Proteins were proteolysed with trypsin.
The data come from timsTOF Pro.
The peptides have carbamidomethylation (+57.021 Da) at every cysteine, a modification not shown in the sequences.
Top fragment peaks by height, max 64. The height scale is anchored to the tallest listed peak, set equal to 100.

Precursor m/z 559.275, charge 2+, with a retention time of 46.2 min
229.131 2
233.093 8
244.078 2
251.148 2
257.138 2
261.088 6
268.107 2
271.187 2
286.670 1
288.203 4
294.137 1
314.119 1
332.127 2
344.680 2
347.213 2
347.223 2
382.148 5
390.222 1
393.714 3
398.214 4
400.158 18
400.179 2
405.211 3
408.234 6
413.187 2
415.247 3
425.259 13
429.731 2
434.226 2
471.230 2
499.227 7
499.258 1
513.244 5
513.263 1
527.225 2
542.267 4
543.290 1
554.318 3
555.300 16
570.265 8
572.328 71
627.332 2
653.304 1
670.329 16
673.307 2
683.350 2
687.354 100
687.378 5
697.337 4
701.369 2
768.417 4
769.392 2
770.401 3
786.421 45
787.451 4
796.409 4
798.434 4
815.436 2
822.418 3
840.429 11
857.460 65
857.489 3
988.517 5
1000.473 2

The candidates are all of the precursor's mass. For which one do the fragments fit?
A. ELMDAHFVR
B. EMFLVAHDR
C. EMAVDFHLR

Option C. b and y ions with a match: 1 for A, 3 for B and 10 for C.

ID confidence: 99%
Assignments: 233.09 = a2, 251.15 = int(HL), 261.09 = b2, 286.67 = y4(2+), 288.20 = y2, 314.12 = b3-18, 332.13 = b3, 393.71 = y6(2+), 398.21 = int(FHL), 400.16 = int(DFH), 408.23 = y3-17, 413.19 = b4-18, 425.26 = y3, 499.23 = int(VDFH), 513.24 = int(DFHL), 554.32 = y4-18, 555.30 = y4-17, 572.33 = y4, 670.33 = y5-17, 687.35 = y5, 768.42 = y6-18, 769.39 = y6-17, 786.42 = y6, 840.43 = y7-17, 857.46 = y7